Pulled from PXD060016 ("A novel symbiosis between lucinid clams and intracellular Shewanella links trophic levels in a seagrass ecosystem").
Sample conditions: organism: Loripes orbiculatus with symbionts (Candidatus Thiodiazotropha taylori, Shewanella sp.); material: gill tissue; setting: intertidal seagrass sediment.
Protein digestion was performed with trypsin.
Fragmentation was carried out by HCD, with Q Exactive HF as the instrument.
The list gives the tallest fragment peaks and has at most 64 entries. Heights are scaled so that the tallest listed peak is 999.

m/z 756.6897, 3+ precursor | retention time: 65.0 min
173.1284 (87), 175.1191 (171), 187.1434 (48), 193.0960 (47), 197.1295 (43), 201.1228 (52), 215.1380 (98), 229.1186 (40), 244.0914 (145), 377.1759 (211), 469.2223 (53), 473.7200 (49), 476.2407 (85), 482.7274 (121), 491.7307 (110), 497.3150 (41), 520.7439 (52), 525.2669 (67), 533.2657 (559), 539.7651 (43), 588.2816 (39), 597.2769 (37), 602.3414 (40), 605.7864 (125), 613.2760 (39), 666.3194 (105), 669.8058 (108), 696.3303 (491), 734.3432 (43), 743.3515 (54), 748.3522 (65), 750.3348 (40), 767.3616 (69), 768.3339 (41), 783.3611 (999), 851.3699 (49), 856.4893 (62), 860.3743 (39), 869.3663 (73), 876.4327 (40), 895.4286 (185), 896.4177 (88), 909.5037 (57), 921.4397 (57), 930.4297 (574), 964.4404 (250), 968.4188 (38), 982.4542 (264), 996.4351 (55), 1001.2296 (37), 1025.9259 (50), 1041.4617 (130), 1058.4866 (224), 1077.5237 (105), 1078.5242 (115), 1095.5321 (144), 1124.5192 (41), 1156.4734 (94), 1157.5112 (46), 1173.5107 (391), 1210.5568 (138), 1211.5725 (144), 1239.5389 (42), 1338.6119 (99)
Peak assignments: 783.3611 is y7, 930.4297 is y8, 533.2657 is y5, 696.3303 is y6, 1173.5107 is y10, 982.4542 is b9, 964.4404 is b9-18, 1058.4866 is y9, 377.1759 is y3, 895.4286 is b8, 175.1191 is y1, 244.0914 is int DQ, 1095.5321 is b10, 1210.5568 is b11, 1041.4617 is y9-17, 605.7864 is b11^2, 482.7274 is b9-18^2, 1078.5242 is b10-17, 491.7307 is b9^2, 669.8058 is b12^2, 666.3194 is b6, 1077.5237 is b10-18, 1338.6119 is b12, 215.1380 is b2, 1156.4734 is y10-17, 173.1284 is int SI-28, 476.2407 is y4, 767.3616 is b7, 743.3515 is b13^2, 520.7439 is y9-18^2, 201.1228 is int SI, 187.1434 is a2, 539.7651 is b10-17^2, 197.1295 is b2-18, 734.3432 is b13-18^2, 750.3348 is b7-17, 229.1186 is int ID, 597.2769 is b11-17^2
Leading candidate: LTGQHETQSIDQFSYGVSDR (prob. 0.99)
Chemical formula: C96H146N28O36
Monoisotopic mass: 2267.0455 Da
Intensity explained: 83%
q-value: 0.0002
Protein match: Glutamine synthetase (JAZ07_19080, A0A9E4P3A1)
Order taken from the database: L1-T2, G3-E6, S18-D19